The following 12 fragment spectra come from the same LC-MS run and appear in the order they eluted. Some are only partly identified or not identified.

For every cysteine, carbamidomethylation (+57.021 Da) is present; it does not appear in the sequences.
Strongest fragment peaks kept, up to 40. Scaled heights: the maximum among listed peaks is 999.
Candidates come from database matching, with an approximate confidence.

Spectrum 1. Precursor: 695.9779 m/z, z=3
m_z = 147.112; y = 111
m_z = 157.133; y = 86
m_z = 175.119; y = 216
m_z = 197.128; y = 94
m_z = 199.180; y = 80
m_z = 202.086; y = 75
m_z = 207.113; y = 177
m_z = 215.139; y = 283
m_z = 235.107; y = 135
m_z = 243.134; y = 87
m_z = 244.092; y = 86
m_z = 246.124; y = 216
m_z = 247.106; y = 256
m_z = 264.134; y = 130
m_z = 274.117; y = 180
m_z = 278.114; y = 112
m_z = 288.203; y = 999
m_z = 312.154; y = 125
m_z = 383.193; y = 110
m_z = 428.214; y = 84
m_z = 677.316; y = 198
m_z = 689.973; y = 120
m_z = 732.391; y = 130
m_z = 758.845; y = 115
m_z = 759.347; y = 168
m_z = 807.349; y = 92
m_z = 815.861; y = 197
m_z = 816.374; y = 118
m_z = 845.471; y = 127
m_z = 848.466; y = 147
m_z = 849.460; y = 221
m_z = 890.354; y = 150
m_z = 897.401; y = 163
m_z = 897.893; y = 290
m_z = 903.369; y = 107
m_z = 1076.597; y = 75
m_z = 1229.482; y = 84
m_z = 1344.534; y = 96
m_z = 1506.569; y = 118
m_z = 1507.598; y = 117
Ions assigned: 175.119 y1 | 264.134 a2 | 274.117 b2-H2O | 288.203 y2 | 677.316 y10^2+ | 689.973 parent-NH3^3+ | 758.845 y11^2+ | 759.347 y11^2+ isotope | 807.349 y12-NH3^2+ | 815.861 y12^2+ | 890.354 b13-H2O^2+ | 897.401 y13^2+
Match: QYYNYYTDRDWNDLR picked at isotope +1
Probability: 0.90
Other contenders: none in contention
Elemental formula: C94H125N25O30 | Calculated mass: 2083.9024 Da | Share of listed intensity explained: 42% | From protein: Cytidylate kinase (HMP0721_0230, E6MDZ7)

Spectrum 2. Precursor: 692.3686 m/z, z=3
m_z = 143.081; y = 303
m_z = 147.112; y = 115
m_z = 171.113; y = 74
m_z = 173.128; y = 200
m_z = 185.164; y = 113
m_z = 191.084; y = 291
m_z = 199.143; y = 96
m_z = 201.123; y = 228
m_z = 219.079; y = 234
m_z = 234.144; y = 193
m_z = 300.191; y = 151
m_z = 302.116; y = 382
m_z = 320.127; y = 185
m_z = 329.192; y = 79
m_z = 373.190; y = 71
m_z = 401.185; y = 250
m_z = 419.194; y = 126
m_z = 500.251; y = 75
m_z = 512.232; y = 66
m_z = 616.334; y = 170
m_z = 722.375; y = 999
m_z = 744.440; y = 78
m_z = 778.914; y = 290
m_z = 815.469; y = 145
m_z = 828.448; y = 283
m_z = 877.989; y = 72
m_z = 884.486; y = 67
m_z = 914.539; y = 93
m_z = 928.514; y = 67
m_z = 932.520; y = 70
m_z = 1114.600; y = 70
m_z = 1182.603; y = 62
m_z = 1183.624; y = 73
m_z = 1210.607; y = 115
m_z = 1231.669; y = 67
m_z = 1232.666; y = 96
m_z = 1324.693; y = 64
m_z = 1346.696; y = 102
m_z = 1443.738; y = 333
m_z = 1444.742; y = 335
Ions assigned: 147.112 y1 | 173.128 TV-CO internal | 191.084 a2 | 199.143 VV internal | 201.123 TV internal | 219.079 b2 | 234.144 y2 | 300.191 TVV internal | 302.116 b3-H2O | 320.127 b3 | 401.185 b4-H2O | 419.194 b4 | 500.251 b5-H2O | 512.232 PDGEI internal | 616.334 y12^2+ | 722.375 y14^2+ | 778.914 y15^2+ | 828.448 y16^2+ | 877.989 y17^2+ | 928.514 y18^2+ | 932.520 y9 | 1231.669 y12 | 1232.666 y12 isotope | 1346.696 y13 | 1443.738 y14 | 1444.742 y14 isotope
Match: SMTVVLPDGEIVREGASVSK picked at isotope +1
Probability: 0.99
Other contenders: none in contention
Elemental formula: C88H152N24O31S | Calculated mass: 2073.0776 Da | Share of listed intensity explained: 80% | From protein: Putative glycolate oxidase, subunit GlcD (HMP0721_1530, E6MHP5)

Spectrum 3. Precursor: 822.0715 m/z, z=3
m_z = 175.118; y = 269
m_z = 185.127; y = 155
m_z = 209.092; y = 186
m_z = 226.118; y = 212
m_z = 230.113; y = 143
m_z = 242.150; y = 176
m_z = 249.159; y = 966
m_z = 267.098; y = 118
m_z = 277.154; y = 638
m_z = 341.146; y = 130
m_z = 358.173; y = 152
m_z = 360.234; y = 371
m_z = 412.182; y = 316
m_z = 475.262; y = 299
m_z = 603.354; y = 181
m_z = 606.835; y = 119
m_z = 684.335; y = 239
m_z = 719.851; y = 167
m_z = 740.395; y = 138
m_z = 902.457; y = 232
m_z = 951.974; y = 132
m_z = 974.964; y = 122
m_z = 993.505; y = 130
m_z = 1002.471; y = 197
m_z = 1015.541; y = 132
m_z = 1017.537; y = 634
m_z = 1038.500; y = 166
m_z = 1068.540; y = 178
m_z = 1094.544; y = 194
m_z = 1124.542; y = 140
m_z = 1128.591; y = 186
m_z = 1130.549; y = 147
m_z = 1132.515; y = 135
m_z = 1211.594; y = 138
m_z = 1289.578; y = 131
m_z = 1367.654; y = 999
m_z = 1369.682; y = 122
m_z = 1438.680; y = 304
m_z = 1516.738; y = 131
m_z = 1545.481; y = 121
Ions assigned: 175.118 y1 | 185.127 IA internal | 249.159 a2 | 277.154 b2 | 360.234 y3 | 475.262 y4 | 603.354 y5 | 684.335 y11^2+ | 719.851 y12^2+ | 1002.471 y17^2+ | 1367.654 y11 | 1438.680 y12
Match: YIIATDTTFAPFEFEDKN(+0.98)GKR
Probability: 0.90
Other contenders: none in contention
Elemental formula: C113H166N26O36 | Calculated mass: 2463.1958 Da | Share of listed intensity explained: 50% | From protein: ABC transporter, substrate-binding protein, family 3 (HMP0721_1730, E6MI25)

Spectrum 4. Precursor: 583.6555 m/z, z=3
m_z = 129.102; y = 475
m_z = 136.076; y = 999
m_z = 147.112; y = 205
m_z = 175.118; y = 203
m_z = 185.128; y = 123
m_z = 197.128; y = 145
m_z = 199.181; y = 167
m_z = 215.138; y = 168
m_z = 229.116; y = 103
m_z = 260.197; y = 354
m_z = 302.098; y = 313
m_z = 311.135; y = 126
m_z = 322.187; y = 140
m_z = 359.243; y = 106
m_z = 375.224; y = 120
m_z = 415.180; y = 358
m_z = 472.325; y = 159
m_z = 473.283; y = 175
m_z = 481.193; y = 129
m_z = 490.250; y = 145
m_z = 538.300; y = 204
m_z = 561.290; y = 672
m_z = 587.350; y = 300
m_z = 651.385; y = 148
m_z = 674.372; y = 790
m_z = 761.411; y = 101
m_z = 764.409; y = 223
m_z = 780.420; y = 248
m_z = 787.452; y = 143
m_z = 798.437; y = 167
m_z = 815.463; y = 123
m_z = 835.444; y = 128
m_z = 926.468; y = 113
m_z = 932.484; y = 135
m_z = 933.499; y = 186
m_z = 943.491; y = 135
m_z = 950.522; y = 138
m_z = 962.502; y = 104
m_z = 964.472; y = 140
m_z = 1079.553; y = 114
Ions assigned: 129.102 y1-H2O | 136.076 Y immonium | 147.112 y1 | 185.128 LA internal | 229.116 DI internal | 260.197 y2 | 302.098 ADD internal | 311.135 b3-H2O | 375.224 y3 | 415.180 LADD internal | 490.250 y4 | 538.300 b5-H2O | 561.290 y5 | 651.385 b6-H2O | 674.372 y6 | 780.420 b7-H2O | 787.452 y7 | 798.437 b7 | 933.499 y8-NH3 | 943.491 b8-H2O | 950.522 y8 | 1079.553 y9
Match: EAQKVLEYLLADDIK picked at isotope +1
Probability: 0.99
Other contenders: none in contention
Elemental formula: C79H130N18O26 | Calculated mass: 1746.9404 Da | Share of listed intensity explained: 69% | From protein: Dehydrogenase, isocitrate/isopropylmalate family (HMP0721_0767, E6MFI4)

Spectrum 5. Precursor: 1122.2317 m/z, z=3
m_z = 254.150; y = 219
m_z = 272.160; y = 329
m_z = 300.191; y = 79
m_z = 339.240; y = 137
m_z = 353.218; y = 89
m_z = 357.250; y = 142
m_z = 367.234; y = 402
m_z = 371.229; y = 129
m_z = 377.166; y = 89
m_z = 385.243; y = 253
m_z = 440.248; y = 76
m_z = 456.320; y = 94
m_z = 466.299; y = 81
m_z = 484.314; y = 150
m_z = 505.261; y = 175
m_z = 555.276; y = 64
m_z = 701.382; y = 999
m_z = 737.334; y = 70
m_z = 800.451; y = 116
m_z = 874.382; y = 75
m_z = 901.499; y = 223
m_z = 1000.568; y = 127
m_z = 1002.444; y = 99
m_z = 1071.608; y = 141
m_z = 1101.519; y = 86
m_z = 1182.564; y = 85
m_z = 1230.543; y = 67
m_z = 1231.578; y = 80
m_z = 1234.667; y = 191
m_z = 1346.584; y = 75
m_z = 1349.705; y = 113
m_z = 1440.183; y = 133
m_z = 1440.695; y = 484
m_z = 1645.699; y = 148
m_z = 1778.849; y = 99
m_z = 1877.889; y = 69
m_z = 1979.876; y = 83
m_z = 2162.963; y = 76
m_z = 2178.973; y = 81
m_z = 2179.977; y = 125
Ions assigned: 254.150 b3-H2O | 272.160 b3 | 300.191 SLV internal | 357.250 a4 | 367.234 b4-H2O | 371.229 AVTV internal | 377.166 y3 | 385.243 b4 | 440.248 PVKD internal | 456.320 a5 | 466.299 b5-H2O | 484.314 b5 | 505.261 y4 | 555.276 PVKDD internal | 701.382 y6 | 800.451 y7 | 901.499 y8 | 1000.568 y9 | 1071.608 y10 | 1234.667 y11 | 1349.705 y12 | 1440.183 y24^2+ | 1440.695 y24^2+ isotope | 1778.849 y15
Match: ALSLVPIHEEMHQVENWDYAVTVPVKDDK picked at isotope +2
Probability: 0.85
Other contenders: none in contention
Elemental formula: C151H232N38O47S | Calculated mass: 3361.6653 Da | Share of listed intensity explained: 77% | From protein: Pyruvate:ferredoxin oxidoreductase (nifJ, E6MEU9)

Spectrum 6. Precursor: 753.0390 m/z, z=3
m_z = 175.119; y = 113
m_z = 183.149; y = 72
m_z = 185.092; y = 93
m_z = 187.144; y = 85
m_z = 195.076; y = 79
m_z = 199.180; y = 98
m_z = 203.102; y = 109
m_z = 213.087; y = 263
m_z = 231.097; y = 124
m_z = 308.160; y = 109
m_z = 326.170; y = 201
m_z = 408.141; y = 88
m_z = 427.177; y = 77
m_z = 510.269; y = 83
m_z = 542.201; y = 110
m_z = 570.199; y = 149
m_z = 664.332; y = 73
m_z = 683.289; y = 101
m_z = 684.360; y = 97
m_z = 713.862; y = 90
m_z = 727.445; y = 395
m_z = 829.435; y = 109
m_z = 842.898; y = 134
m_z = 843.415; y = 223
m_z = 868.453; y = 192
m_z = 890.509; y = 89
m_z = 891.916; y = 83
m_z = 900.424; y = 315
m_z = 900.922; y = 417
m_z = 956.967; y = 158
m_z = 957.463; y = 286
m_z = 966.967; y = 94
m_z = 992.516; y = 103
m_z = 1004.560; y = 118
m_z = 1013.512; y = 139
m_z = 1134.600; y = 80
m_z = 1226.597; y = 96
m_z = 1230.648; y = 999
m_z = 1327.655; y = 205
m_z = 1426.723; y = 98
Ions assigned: 195.076 b2-NH3 | 308.160 b3-NH3 | 664.332 y11^2+ | 713.862 y12^2+ | 829.435 y7 | 966.967 y16^2+ | 992.516 y8 | 1013.512 b9-H2O | 1226.597 y10 | 1327.655 y11 | 1426.723 y12
Match: NPLYEDVVTSFYAEKEQPK
Probability: 0.90
Other contenders: none in contention
Elemental formula: C103H153N23O34 | Calculated mass: 2256.0950 Da | Share of listed intensity explained: 18% | From protein: Pyruvate:ferredoxin oxidoreductase (nifJ, E6MEU9) | Cleavage: one end was not made by the enzyme

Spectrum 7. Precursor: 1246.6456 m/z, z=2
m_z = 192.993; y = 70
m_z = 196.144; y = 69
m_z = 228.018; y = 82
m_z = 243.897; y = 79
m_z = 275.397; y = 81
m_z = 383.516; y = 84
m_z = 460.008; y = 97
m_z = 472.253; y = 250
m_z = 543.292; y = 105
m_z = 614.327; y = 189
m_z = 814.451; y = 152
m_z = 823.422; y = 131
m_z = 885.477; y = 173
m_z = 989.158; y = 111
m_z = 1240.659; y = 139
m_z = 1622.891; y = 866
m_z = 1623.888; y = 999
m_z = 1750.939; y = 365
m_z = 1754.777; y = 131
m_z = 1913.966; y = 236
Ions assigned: 472.253 y4 | 543.292 y5 | 614.327 y6 | 814.451 y8 | 885.477 y9 | 1240.659 y12 | 1622.891 y16 | 1623.888 y16 isotope | 1750.939 y18
Match: VTVDYYGAPTAINQLATVAAPEAR picked at isotope +1
Probability: 0.90
Other contenders: none in contention
Elemental formula: C111H175N29O36 | Calculated mass: 2490.2755 Da | Share of listed intensity explained: 73% | From protein: Ribosome-recycling factor (frr, E6MF54)

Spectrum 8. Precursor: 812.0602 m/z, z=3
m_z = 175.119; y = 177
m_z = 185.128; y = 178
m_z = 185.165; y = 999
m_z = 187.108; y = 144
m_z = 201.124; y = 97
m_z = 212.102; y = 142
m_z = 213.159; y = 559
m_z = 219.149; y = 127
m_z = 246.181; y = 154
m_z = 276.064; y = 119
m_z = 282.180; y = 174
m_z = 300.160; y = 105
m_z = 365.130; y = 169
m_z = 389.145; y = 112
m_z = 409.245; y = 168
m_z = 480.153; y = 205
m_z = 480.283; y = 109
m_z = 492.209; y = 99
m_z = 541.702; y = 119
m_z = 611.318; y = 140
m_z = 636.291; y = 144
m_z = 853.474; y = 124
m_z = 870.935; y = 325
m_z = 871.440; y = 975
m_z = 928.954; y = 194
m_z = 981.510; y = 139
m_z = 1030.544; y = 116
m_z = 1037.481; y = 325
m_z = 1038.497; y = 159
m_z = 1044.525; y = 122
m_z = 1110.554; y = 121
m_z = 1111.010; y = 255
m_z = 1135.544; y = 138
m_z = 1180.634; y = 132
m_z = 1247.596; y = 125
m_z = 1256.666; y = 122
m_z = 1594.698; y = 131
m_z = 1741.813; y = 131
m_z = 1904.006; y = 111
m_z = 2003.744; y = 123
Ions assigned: 185.165 a2 | 213.159 b2 | 246.181 y2 | 276.064 CD internal | 365.130 FGC internal | 409.245 y3 | 480.153 FGCD internal | 480.283 y4 | 611.318 y5 | 871.440 y15^2+ | 928.954 y16^2+ | 981.510 y8 | 1037.481 y18^2+ | 1111.010 y19^2+ | 1256.666 y10 | 1741.813 y15
Match: IVFGCDPN(+0.98)ASDFKEQLMAYVK picked at isotope +1
Probability: 0.70
Other contenders: IVFGCDPNASDFKEQLMAYVK picked at isotope +2 - 0.20
From protein: Sugar-phosphate isomerase, RpiB/LacA/LacB family (HMP0721_1692, E6MHY7)

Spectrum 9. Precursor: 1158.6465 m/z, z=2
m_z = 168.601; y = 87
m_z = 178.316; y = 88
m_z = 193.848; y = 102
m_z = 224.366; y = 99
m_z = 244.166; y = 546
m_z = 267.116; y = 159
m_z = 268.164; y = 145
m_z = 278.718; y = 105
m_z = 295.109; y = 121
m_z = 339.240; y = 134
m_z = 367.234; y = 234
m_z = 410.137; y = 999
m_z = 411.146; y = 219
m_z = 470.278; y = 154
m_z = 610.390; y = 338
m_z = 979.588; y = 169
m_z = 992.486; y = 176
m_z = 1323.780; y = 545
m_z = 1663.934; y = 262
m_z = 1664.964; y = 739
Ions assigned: 244.166 y2 | 267.116 a2 | 268.164 PGL internal | 295.109 b2 | 339.240 IKP internal | 367.234 VPGL internal | 410.137 b3 | 470.278 IKPM internal | 610.390 y6 | 979.588 y11 | 992.486 b8 | 1663.934 y17
Match: MYDIKPMLPFVGGGVVPGLVPK picked at isotope +2
Probability: 0.90
Other contenders: none in contention
Elemental formula: C110H176N24O26S2 | Calculated mass: 2313.2629 Da | Share of listed intensity explained: 63% | From protein: Ribulose bisphosphate carboxylase large chain, catalytic domain protein (HMP0721_0955, E6MG22)

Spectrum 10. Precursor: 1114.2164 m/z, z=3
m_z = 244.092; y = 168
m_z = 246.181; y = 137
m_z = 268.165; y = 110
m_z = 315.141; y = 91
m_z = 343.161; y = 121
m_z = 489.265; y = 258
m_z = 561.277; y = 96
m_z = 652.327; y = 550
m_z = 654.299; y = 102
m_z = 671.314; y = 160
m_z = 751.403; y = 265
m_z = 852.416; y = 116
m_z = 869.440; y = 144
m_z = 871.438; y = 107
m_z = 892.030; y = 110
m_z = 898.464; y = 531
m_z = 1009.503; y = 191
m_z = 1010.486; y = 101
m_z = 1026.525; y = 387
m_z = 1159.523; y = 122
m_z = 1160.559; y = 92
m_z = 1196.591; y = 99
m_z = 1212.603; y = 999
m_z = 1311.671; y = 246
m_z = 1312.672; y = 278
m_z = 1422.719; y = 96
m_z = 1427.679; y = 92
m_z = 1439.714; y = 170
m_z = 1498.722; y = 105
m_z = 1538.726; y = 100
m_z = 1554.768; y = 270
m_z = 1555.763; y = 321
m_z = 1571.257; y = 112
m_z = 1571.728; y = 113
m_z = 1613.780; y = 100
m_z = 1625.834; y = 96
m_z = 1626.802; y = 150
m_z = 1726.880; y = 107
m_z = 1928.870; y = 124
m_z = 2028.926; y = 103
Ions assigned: 244.092 DQ internal | 246.181 y2 | 268.165 b3-H2O | 343.161 DQV internal | 489.265 y4 | 561.277 VWQF internal | 652.327 y5 | 751.403 y6 | 852.416 b9-NH3 | 869.440 b9 | 898.464 y7 | 1009.503 y8-NH3 | 1026.525 y8 | 1212.603 y9 | 1311.671 y10 | 1312.672 b13 | 1422.719 y11-NH3 | 1439.714 y11 | 1498.722 b15 | 1538.726 b28-H2O^2+ | 1554.768 y12 | 1555.763 y12 isotope | 1571.257 y28^2+ | 1613.780 b16 | 2028.926 b20
Match: VVSAGQNNVSLKDDAN(+0.98)TADQVWQFVYNEVK picked at isotope +1
Probability: 0.45
Other contenders: VVSAGQNNVSLKDDANTADQVWQFVYNEVK picked at isotope +2 - 0.40
From protein: Ricin-type beta-trefoil lectin domain protein (HMP0721_0571, E6MEY8)

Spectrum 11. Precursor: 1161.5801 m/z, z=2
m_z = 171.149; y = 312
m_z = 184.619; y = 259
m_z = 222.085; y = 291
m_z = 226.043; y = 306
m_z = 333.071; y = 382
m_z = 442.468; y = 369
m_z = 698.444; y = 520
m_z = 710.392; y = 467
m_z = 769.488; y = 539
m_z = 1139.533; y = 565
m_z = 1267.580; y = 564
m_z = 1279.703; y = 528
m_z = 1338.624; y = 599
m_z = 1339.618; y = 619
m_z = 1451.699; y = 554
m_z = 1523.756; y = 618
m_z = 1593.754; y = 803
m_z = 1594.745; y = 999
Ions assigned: 1267.580 y11 | 1338.624 y12 | 1339.618 y12 isotope | 1451.699 y13 | 1593.754 y15 | 1594.745 y15 isotope
Match: EVSDALLAAIAEDTSEAAEFIR picked at isotope +1
Probability: 0.60
Other contenders: none in contention

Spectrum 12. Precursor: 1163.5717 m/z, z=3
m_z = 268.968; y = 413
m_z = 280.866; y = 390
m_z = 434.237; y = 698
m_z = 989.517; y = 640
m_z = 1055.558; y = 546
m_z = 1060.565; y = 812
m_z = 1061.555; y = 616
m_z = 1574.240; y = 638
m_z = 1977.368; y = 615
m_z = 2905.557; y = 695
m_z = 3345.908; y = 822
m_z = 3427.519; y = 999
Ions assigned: 434.237 y4 | 989.517 y9 | 1060.565 y10
Match: DLDGFNYFGIPSACVVLGESDAVAELIEATASR picked at isotope +2
Probability: 0.55
Other contenders: none in contention

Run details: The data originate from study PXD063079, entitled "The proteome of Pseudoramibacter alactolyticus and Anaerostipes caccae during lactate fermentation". The study covers Anaerostipes caccae and Pseudoramibacter alactolyticus. The sample: material: cells; time: mid-exponential phase. Digestion: trypsin. Acquisition details: instrument Q Exactive, fragmentation HCD.